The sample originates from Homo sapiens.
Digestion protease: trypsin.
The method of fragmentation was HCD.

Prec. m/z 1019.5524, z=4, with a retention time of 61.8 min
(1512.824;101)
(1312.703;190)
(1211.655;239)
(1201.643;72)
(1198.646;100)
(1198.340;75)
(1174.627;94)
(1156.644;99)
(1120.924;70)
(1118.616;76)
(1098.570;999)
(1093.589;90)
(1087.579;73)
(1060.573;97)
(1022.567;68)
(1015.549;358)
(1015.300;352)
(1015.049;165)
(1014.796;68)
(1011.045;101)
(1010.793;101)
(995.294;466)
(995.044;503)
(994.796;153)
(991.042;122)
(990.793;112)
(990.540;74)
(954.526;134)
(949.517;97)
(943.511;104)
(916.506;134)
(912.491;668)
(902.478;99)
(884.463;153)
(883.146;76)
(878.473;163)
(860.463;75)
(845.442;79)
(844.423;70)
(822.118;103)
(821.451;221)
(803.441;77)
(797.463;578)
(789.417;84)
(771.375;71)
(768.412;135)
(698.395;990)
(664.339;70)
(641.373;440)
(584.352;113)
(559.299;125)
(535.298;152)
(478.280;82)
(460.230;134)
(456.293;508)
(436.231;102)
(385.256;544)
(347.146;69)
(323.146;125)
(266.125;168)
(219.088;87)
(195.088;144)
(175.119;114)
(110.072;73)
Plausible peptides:
1. GHQLVETLPTVGFNVEPLK[+42.0106]APGHVSLTLWDVGGQAPLR (confidence 0.99)
Mods: acetylation on K19 | Monoisotopic mass: 4074.1691 Da | Bond coverage: 18 of 37 | Protein match: ADP-ribosylation factor-like protein 11 (ARL11, Q969Q4) | Position in protein: 34-71 | Neutral mass: 4074.180 Da
Assignments:
  110.072 immonium H
  175.119 y1
  195.088 b2
  266.125 int HQ
  323.146 b3
  385.256 y3
  436.231 b4
  456.293 y4
  478.280 int HQLV
  535.298 b5
  584.352 y5
  641.373 y6
  664.339 b6
  698.395 y7
  797.463 y8
  860.463 b8-H2O
  878.473 b8
  912.491 y9
  1015.049 precursor-H2O++++
  1015.300 precursor-NH3++++
  1015.549 precursor-NH3++++ 13C
  1093.589 b30+++
  1098.570 y10
  1211.655 y11
  1312.703 y12
  1512.824 y14